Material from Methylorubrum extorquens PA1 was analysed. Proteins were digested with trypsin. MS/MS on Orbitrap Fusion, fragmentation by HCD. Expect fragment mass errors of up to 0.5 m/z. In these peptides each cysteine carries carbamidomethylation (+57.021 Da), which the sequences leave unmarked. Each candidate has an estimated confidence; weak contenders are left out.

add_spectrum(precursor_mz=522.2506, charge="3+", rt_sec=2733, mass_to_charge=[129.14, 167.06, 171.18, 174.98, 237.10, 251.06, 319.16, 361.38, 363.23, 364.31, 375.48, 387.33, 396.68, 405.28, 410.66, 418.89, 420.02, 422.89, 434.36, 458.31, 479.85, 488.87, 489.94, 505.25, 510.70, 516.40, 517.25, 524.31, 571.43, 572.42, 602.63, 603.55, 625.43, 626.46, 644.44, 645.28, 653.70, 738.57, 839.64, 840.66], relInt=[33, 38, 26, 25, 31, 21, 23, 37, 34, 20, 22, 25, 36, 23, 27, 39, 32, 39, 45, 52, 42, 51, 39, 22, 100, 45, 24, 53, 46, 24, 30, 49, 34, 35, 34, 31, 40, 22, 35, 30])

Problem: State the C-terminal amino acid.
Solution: The residue is arginine (R).

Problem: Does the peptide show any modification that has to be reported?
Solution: No modification to report.

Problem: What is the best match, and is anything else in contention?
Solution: QMTDLHTLTYGER
How sure: 99%

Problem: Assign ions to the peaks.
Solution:
y3 or b3	361.38
b7-H2O²⁺	405.28
y12³⁺ or y8-H2O²⁺	479.85
y8²⁺	488.87
precursor-H2O³⁺	516.40
y4	524.31
y5	625.43
y11²⁺	653.70
y6	738.57
y7	839.64

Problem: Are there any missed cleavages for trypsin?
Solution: It has none.

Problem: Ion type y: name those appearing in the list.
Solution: y4, y5, y6, y7, y8 and y11.

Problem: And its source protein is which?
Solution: 2-dehydropantoate 2-reductase (TK0001_2835, A0A2N9APZ3), residues 141 to 153; number of other genes with the same peptide: 2.